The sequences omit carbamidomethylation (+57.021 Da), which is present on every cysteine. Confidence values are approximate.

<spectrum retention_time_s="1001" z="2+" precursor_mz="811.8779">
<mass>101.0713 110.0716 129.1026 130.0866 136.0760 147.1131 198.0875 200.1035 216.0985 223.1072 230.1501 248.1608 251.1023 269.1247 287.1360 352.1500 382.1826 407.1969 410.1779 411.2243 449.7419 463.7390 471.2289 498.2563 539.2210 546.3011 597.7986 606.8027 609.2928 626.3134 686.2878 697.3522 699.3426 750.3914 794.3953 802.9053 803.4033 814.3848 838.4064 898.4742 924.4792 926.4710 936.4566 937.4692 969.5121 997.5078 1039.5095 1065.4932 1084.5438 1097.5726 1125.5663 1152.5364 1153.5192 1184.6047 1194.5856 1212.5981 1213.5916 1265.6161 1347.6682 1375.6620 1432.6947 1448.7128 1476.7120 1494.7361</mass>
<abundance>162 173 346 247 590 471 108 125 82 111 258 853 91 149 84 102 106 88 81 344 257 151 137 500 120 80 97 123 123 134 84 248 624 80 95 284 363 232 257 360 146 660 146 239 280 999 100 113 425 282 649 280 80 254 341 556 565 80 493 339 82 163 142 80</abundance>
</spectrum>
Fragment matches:
546.3011	y5
838.4064	y7
937.4692	y8
1084.5438	y9
1213.5916	y10
410.1779	b4
539.2210	b5
686.2878	b6
382.1826	a4
101.0713	immonium Q
110.0716	immonium H
136.0760	immonium Y
Best candidate: GSQHEFVYEVNTGR (prob. 90%)
Mods: none
Monoisotopic mass: 1621.7485 Da
Intensity explained: 18%
Bonds covered: 5 of 13
Protein match: MSHA pilin protein MshB (VC_0408, Q9KUV4)
Species: Vibrio cholerae
Precursor neutral mass: 1621.741 Da
Order not shown by the fragments: G1-H4, Y8-E9, V10-R14
Likely interfering peptide: ANERIDNIAQSYTK, 2+, precursor 811.91. Ions: y1 147.1131, y2 248.1608, y3 411.2243, b4 471.2289, y4 498.2563, y5 626.3134, y6 697.3522, b6 699.3426, y8 924.4792, b8 926.4710, b9 997.5078, y9 1039.5095, b10 1125.5663, b11 1212.5981, b12 1375.6620, b13 1476.7120

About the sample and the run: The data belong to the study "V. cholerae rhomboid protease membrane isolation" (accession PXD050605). The biological source of the sample is Vibrio cholerae O1 biovar El Tor str. N16961. Recorded for this sample: strain: N16961; material: membrane fraction; fraction: gel band 10. Enzyme used for proteolysis: trypsin. MS instrument: Orbitrap Fusion Lumos.